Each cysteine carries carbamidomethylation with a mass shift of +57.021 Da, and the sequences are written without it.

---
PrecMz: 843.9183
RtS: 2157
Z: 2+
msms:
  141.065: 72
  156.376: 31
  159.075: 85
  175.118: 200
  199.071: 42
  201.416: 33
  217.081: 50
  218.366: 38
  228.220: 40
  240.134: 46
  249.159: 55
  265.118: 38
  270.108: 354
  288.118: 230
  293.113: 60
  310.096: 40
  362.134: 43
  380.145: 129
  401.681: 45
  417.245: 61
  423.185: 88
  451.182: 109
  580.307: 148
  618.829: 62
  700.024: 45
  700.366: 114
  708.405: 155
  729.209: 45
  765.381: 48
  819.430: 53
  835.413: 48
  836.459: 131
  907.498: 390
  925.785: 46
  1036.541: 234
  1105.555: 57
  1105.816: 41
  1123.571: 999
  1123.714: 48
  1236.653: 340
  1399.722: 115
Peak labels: {"y1 +R": 175.118, "y3 +IE": 417.245, "y4 +Y": 580.307, "y5 +K": 708.405, "y6 +Q": 836.459, "y7 +A": 907.498, "y8 +E": 1036.541, "y9 +S": 1123.571, "y10 +L": 1236.653, "y10^2": 618.829, "y11 +Y": 1399.722, "y11^2": 700.366, "b2 +AS": 159.075, "b3 +E": 288.118, "b4 +Y": 451.182, "y6-17": 819.430, "y9-18": 1105.555, "b2-18": 141.065, "b3-18": 270.108, "a4": 423.185, "precursor-17^2": 835.413, "internal SE-18": 199.071, "internal SE": 217.081, "internal EY-28": 265.118, "internal EY": 293.113, "internal SEY-18": 362.134, "internal SEY": 380.145}
Possible identities: {"ASEYLSEAQKYIER": "high, 99%"}
Mods: none; Chemical formula: C74H115N19O26; Mass error: -2.4 ppm; Matched intensity: 88%; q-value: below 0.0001; Source protein: histidine kinase (Fjoh_0560, A5FMH3); Location: 190-203; Precursor neutral mass: 1685.822 Da

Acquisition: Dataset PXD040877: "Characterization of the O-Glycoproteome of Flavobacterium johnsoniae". organism=Flavobacterium johnsoniae UW101. Proteins were proteolysed with trypsin. The peptides were measured on Orbitrap Fusion Lumos.